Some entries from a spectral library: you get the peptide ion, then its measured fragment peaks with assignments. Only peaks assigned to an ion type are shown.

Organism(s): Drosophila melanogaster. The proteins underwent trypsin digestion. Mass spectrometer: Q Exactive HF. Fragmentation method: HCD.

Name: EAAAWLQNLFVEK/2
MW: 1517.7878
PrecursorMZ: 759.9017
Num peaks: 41
120.081 26 imm F
129.102 23 y1-H2O+
130.086 19 y1-NH3+
143.082 6 internal-AA
147.113 31 y1+
159.092 77 imm W
173.092 30 a2+
183.076 18 b2-H2O+
200.140 15 internal-NL-CO
201.087 48 b2+
228.134 17 internal-NL
242.151 8 internal-LQ
243.109 6 internal-QN
254.114 40 b3-H2O+
258.146 20 y2-H2O+
272.124 62 b3+
272.176 20 internal-WL-CO
276.155 21 y2+
300.171 5 internal-WL
315.167 5 a4+
325.150 27 b4-H2O+
329.160 6 internal-AAW
343.161 27 b4+
356.193 20 internal-LQN
375.226 30 y3+
469.277 7 internal-LQNL
501.245 5 a5+
503.265 6 internal-QNLF
511.229 29 b5-H2O+
522.294 51 y4+
529.241 7 b5+
635.379 18 y5+
642.316 5 b6+
732.390 6 y6-NH3+
749.425 42 y6+
859.468 7 y7-H2O+
860.449 37 y7-NH3+
877.479 64 y7+
990.562 100 y8+
1176.635 62 y9+
1247.676 17 y10+
Estimated confidence: high, 99%

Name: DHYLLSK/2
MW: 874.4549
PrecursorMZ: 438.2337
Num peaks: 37
84.081 57 imm K-NH3
86.097 41 imm L/I
88.039 2 a1+
101.108 3 imm K
110.071 26 imm H
129.102 60 y1-H2O+
130.086 40 y1-NH3+
136.075 3 imm Y
147.113 45 y1+
173.128 13 internal-LS-CO
183.113 2 internal-LS-H2O
201.124 6 internal-LS
216.134 18 y2-H2O+
217.118 2 y2-NH3+
225.098 26 a2+
234.144 50 y2+
235.082 12 b2-H2O+
249.160 8 internal-YL-CO
253.093 100 b2+
273.132 1 internal-HY-CO
277.153 16 internal-YL
301.128 5 internal-HY
347.229 21 y3+
380.720 20 y6++
390.239 2 internal-YLL
398.144 11 b3-H2O+
416.155 62 b3+
429.229 9 prec-H2O++
460.312 12 y4+
477.269 2 internal-YLLS
501.246 2 a4+
511.234 10 b4-H2O+
527.295 2 internal-HYLL
529.239 26 b4+
614.329 3 a5+
623.374 25 y5+
642.323 3 b5+
Estimated confidence: high, 99%

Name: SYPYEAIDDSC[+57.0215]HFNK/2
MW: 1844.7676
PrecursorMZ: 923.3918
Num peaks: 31
129.101 7 y1-H2O+
136.075 37 imm Y
147.113 8 y1+
223.108 76 a2+
233.128 100 internal-YP-CO
251.102 9 b2+
261.123 79 internal-YP
261.155 21 y2+
364.149 7 internal-YEA
390.164 76 internal-PYE
408.225 8 y3+
461.202 66 internal-PYEA
545.284 25 y4+
622.252 6 b5-H2O+
689.312 7 internal-PYEAID
705.309 8 y5+
749.812 7 y12++
789.835 6 y13-NH3++
792.343 26 y6+
798.343 44 y13++
907.370 29 y7+
1004.376 6 y8-H2O+
1005.374 9 y8-NH3+
1022.405 79 y8+
1135.480 52 y9+
1206.516 73 y10+
1317.537 8 y11-H2O+
1318.515 6 y11-NH3+
1335.568 50 y11+
1498.623 19 y12+
1595.659 26 y13+
Estimated confidence: high, 99%

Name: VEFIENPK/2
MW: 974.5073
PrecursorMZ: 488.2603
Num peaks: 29
70.066 20 imm P
72.082 100 imm V
84.045 8 imm E-H2O
84.082 18 imm K-NH3
86.097 72 imm L/I
87.056 2 imm N
102.056 16 imm E
120.081 66 imm F
129.102 17 y1-H2O+
130.087 9 y1-NH3+
147.113 15 y1+
201.123 88 a2+
215.139 9 internal-IE-CO
226.155 7 y2-H2O+
229.118 39 b2+
233.165 15 internal-FI-CO
243.135 8 internal-IE
244.092 2 internal-EN
244.165 34 y2+
249.124 17 internal-EF-CO
261.160 9 internal-FI
277.119 10 internal-EF
341.184 6 y3-NH3+
358.208 14 y3+
390.203 3 internal-EFI
469.243 6 y4-H2O+
600.336 20 y5+
747.404 46 y6+
876.443 8 y7+
Estimated confidence: high, 99%

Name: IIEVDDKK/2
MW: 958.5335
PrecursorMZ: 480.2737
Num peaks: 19
72.082 8 imm V
84.081 12 imm K-NH3
86.097 100 imm L/I
88.040 3 imm D
102.055 2 imm E
129.102 27 y1-H2O+
130.086 3 y1-NH3+
147.113 14 y1+
199.181 56 a2+
227.175 13 b2+
243.135 3 internal-IE
244.128 2 y4-H2O++
275.207 13 y2+
390.235 4 y3+
423.728 2 y7++
505.264 2 y4+
604.332 11 y5+
733.370 25 y6+
846.448 4 y7+
Estimated confidence: high, 99%